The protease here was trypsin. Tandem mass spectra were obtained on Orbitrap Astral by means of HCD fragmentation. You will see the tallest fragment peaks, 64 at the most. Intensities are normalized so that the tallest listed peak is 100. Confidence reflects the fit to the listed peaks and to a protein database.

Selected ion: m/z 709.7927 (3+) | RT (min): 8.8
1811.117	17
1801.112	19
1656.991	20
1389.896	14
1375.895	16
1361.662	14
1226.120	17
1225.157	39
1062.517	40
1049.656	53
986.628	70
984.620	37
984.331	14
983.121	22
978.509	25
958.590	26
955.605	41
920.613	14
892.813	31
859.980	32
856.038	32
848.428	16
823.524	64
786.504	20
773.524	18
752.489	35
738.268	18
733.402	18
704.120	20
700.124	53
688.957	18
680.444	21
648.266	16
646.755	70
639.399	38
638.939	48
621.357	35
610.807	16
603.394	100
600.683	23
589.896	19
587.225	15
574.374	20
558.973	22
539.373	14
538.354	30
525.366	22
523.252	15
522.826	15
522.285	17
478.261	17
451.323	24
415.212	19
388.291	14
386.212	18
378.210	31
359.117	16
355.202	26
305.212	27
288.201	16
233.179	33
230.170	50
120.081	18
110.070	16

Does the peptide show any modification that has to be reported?
Yes, it carries a TMTpro tag on the N-terminus, a TMTpro tag on K2 and a TMTpro tag on K11.

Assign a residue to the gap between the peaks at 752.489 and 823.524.
Between the peaks lies a gap of 71.035, matching alanine (A), for which the residue mass is 71.037.

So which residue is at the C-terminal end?
K = lysine.

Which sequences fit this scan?
[TMTpro]-IK[TMTpro]NLQVALTSK[TMTpro]
Est. probability: 0.99

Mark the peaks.
603.394 [b5²⁺], 823.524 [y5], 639.399 [y3], 752.489 [y4], 538.354 [y2], 451.323 [y1], 704.120 [precursor-NH3³⁺], 786.504 [b9-H2O²⁺], 1375.895 [b7], 539.373 [b4²⁺]

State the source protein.
Collagen alpha-3(VI) chain (COL6A3, P12111), residues 2473 to 2483.

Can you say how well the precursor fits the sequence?
Theory gives m/z 709.7942; the error is then -2.2 ppm.